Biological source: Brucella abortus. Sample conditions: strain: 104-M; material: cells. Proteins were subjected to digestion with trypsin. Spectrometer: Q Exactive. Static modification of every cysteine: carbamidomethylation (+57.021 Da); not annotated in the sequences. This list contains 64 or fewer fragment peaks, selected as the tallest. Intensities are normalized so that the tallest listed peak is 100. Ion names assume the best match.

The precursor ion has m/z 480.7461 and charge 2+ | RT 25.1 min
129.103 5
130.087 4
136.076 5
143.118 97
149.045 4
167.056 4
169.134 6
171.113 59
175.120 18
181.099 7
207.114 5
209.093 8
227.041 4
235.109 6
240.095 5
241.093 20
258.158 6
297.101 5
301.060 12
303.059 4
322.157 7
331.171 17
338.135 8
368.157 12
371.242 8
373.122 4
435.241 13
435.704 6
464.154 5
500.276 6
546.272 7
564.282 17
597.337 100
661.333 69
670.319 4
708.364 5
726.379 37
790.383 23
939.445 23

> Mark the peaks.
a2 = 143.118, b2 = 171.113, y1 = 175.120, y2-CH4SO = 258.158, y2 = 322.157, y5++ = 331.171, y3-CH4SO = 371.242, y3 = 435.241, y4-H2O = 546.272, y4 = 564.282, y5-CH4SO = 597.337, y5 = 661.333, y6-CH4SO = 726.379, y6 = 790.383

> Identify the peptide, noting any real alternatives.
{"AVEPELM[Oxidation]R": "high, 99%"}